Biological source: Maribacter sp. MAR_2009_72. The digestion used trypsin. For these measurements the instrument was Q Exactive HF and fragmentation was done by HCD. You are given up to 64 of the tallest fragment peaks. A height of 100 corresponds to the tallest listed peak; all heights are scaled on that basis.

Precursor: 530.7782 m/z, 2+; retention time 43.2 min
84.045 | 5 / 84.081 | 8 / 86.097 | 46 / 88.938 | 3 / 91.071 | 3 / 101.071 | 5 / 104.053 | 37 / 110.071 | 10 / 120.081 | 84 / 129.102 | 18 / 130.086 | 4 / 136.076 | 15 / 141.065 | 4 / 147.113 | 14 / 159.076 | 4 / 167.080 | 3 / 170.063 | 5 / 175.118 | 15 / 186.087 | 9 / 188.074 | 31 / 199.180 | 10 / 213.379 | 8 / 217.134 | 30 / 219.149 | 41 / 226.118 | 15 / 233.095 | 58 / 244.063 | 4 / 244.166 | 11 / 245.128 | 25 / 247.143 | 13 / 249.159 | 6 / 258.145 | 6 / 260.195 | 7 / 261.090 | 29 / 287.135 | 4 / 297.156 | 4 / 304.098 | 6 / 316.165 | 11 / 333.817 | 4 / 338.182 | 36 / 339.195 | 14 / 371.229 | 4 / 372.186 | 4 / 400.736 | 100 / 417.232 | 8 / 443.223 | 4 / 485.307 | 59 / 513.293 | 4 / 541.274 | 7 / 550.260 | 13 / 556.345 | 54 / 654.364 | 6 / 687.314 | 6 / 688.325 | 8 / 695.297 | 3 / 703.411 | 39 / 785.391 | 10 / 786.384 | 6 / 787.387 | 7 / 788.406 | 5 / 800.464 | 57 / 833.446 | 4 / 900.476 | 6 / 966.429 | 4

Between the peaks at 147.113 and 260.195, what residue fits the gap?
Measured gap 113.082 versus residue mass 113.084: a match to leucine or isoleucine (L/I).

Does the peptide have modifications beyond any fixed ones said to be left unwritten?
No.

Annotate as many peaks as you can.
Imm-E-H2O = 84.05; Imm-K-NH3 = 84.08; Imm-L/I = 86.10; Imm-Q = 101.07; Imm-M = 104.05; Imm-F = 120.08; y1-H2O = 129.10; y1-NH3 = 130.09; y1 = 147.11; internal-PF-CO = 217.13; internal-PQ = 226.12; a2 = 233.10; internal-PF = 245.13; y2 = 260.20; b2 = 261.09; internal-APQ = 297.16; internal-PFA = 316.17; y3-NH3 = 371.23; y7 2+ = 400.74; y4 = 485.31; internal-PFAPQ = 541.27; y5 = 556.35; internal-PFAPQI = 654.36; y6 = 703.41; y7 = 800.46

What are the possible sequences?
MEPFAPQIK, 99%

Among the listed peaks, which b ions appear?
b2.

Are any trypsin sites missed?
Missed sites: 0.

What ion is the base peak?
The ion at m/z 400.736 is y7 2+, corresponding to the last 7 residues (PFAPQIK), charge 2+.